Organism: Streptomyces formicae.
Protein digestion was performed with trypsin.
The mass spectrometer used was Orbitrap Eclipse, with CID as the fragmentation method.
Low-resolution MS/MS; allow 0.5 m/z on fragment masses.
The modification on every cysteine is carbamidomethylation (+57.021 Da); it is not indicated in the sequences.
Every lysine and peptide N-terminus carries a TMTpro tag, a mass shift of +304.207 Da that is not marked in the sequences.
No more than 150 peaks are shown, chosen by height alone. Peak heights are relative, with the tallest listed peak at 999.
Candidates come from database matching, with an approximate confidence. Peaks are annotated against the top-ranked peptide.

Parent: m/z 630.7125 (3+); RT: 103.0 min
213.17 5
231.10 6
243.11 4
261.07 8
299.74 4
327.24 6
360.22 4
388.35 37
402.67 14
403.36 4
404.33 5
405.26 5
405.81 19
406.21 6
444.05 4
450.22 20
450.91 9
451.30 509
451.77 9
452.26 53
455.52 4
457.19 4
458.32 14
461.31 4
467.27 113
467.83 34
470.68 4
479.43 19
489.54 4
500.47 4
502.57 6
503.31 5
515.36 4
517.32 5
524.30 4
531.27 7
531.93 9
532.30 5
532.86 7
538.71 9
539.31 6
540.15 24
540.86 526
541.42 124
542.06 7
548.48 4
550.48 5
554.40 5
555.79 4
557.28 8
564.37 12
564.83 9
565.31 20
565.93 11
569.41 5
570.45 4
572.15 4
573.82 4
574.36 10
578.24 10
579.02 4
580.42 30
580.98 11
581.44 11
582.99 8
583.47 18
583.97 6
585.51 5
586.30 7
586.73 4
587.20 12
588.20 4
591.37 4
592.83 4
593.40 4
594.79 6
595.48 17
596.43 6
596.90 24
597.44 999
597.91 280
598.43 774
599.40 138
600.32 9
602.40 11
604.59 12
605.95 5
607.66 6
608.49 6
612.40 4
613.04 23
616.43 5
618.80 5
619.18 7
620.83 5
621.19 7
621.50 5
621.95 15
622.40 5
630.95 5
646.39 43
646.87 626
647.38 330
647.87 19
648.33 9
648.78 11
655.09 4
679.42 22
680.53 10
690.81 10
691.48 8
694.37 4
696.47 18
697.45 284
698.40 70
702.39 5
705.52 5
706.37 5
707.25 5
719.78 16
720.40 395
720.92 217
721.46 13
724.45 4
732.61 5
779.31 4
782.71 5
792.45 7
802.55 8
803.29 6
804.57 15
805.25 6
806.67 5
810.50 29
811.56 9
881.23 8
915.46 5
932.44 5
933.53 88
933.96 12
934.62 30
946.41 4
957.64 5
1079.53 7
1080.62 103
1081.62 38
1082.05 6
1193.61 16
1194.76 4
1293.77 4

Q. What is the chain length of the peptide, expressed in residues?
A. Peptide length = 11 residues.

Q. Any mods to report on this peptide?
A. The answer is no.

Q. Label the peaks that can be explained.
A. 451.30 = y1; 467.27 = b6++; 540.86 = b7++; 580.42 = y2-H2O; 597.44 = b8++; 646.87 = b9++; 679.42 = y3-H2O; 680.53 = y3-H2O M+1; 697.45 = y3; 698.40 = y3 M+1; 720.40 = b10++; 810.50 = y4; 811.56 = y4 M+1; 933.53 = b6; 1080.62 = b7; 1081.62 = b7 M+1

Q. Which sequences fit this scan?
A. VGTELEFIVFK
Reliability: 99%
Other possibilities: n/a

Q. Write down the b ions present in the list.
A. b6, b7, b8, b9 and b10.

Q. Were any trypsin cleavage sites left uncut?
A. No, none.